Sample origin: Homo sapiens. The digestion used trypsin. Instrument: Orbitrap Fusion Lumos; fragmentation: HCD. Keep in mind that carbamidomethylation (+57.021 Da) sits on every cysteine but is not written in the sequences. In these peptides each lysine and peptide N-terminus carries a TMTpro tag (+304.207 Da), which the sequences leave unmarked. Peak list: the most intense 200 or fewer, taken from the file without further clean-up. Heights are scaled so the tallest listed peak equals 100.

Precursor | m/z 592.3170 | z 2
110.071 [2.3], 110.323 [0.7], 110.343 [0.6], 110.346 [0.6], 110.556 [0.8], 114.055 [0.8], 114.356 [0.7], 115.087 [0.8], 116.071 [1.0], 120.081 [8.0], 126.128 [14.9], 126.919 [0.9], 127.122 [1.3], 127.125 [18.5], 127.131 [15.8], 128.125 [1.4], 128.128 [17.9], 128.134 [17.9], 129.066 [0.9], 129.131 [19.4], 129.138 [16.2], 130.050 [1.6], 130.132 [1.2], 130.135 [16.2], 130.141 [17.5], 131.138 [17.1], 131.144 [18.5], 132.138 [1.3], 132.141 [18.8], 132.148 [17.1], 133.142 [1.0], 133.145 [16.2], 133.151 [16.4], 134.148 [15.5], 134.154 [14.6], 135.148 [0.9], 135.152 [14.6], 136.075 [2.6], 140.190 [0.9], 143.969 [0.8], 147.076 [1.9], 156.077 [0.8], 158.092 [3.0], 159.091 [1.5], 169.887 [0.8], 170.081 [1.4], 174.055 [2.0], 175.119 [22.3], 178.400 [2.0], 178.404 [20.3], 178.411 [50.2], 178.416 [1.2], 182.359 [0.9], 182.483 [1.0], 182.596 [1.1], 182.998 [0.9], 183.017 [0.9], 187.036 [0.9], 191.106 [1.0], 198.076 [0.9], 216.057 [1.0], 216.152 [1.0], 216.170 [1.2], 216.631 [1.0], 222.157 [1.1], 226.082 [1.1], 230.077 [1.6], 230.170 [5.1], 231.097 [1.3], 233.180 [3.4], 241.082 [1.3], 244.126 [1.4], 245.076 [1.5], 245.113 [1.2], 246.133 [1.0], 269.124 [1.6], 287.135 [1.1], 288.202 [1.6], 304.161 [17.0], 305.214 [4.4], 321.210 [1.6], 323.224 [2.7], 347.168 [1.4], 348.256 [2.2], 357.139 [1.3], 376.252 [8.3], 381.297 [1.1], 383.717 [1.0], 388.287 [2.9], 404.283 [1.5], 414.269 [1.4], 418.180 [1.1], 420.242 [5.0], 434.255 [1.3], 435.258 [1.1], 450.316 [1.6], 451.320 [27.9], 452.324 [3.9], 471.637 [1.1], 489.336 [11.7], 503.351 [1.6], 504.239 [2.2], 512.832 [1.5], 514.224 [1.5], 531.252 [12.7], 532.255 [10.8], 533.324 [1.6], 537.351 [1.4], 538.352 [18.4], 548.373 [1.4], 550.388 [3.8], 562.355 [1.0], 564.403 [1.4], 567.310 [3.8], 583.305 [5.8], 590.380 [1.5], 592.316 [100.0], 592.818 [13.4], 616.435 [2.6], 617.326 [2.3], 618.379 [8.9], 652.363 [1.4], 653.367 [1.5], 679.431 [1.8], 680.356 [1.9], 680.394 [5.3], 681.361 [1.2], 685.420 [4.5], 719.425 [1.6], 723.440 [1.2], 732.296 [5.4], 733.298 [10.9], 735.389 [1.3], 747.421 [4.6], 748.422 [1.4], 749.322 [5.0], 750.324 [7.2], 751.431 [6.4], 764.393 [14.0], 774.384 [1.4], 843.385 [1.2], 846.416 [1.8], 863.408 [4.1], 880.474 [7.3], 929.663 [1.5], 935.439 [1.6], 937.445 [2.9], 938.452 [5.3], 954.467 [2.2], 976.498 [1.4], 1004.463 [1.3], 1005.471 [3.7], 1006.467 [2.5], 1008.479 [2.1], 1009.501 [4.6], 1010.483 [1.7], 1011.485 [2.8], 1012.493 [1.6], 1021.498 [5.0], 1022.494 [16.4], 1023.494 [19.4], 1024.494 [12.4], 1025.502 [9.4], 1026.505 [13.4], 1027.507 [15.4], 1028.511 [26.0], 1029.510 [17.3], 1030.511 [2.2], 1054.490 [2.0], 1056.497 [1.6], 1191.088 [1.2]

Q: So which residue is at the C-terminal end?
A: Arginine, written R.

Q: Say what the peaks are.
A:
- y1 +R, 175.119
- y2 +E, 304.161
- y4 +AE, 504.239
- y5 +L, 617.326
- y6 +F, 764.393
- b1 +D, 420.242
- b2 +F, 567.310
- b3 +L, 680.394
- b4 +A, 751.431
- b5 +E, 880.474
- y1-17, 158.092
- y2-17, 287.135
- a4, 723.440
- prec(2+), 592.316
- imm F, 120.081
- intact tag, 305.214
- reporter ion, 126.128
- reporter ion, 127.122
- reporter ion, 127.125
- reporter ion, 127.131
- reporter ion, 128.125
- reporter ion, 128.128
- reporter ion, 128.134
- reporter ion, 129.131
- reporter ion, 129.138
- reporter ion, 130.132
- reporter ion, 130.135
- reporter ion, 130.141
- reporter ion, 131.138
- reporter ion, 131.144
- reporter ion, 132.138
- reporter ion, 132.141
- reporter ion, 132.148
- reporter ion, 133.142
- reporter ion, 133.145
- reporter ion, 133.151
- reporter ion, 134.148
- reporter ion, 134.154
- reporter ion, 135.148
- reporter ion, 135.152
- prec(2+) iso1, 592.818

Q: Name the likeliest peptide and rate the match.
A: DFLAEER
Reliability: 0.99
Other possibilities: none